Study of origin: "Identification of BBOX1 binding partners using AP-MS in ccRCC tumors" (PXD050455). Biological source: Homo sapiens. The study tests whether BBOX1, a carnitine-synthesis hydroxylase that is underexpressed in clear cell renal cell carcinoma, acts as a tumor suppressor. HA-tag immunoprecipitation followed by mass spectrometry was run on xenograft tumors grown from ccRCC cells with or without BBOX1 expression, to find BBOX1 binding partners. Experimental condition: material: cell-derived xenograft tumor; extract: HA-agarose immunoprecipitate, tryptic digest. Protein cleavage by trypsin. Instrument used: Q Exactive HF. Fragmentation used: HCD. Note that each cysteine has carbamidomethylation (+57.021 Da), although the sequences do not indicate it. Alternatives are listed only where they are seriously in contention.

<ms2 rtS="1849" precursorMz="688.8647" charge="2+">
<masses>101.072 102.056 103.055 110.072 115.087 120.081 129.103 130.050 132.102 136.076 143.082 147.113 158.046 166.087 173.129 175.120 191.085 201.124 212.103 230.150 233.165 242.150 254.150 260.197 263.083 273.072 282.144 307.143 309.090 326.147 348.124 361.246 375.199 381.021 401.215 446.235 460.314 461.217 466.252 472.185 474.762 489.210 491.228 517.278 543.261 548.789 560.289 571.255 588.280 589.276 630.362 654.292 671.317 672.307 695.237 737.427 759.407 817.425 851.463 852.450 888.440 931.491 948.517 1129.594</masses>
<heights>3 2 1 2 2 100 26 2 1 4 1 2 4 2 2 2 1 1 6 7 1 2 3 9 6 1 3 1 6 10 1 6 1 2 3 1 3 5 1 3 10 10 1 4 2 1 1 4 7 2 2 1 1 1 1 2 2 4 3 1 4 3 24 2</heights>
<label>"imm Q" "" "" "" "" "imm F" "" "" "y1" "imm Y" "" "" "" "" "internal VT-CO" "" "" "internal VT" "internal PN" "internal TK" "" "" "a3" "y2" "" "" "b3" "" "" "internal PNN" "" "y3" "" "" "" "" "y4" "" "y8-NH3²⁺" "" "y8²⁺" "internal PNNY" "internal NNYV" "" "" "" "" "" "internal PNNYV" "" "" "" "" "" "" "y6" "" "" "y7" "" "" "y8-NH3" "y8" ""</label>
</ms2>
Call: [-17.0265]-QGLFPNNYVTKI 99%
Formula: C65H97N15O18 | Monoisotopic mass: 1375.7136 Da | Explained intensity: 66% | Cleavages seen: 8 of 11 | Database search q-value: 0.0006 | Protein match: Unconventional myosin-Ie (MYO1E, Q12965) | Location: 1097-1108 | Order taken from the database: Q1-L3, N7-Y8